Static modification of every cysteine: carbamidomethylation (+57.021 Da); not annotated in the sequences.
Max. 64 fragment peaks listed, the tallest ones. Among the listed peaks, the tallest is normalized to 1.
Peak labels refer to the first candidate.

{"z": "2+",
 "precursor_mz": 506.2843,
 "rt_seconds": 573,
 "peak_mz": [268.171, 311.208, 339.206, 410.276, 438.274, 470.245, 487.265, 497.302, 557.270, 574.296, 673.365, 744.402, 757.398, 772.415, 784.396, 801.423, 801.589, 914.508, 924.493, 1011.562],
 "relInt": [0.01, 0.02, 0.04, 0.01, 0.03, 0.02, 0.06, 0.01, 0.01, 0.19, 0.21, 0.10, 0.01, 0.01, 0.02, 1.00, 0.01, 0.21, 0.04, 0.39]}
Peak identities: {"487.265": "y4", "574.296": "y5", "673.365": "y6", "744.402": "y7", "801.423": "y8", "914.508": "y9", "339.206": "b4", "438.274": "b5", "557.270": "y5-NH3", "784.396": "y8-NH3", "311.208": "a4", "410.276": "a5", "1011.562": "precursor"}
Proposed sequence: PIGAVSPTNR
How sure: almost certain, 99%
Precursor error: +3.1 ppm
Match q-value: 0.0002
Stretches of unproven order: P7-R10

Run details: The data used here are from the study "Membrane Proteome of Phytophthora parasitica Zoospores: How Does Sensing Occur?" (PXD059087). organism=Phytophthora nicotianae. Experimental condition: material: zoospore flagella membrane fraction; time: zoospore stage; medium: V8 liquid medium, then 2% water agar for 7 days, zoospores released in water; extract: membrane-enriched (Mem-PER), SDS-PAGE gel band in-gel tryptic digest. Protease for the digest: trypsin. Spectra were acquired on timsTOF Pro.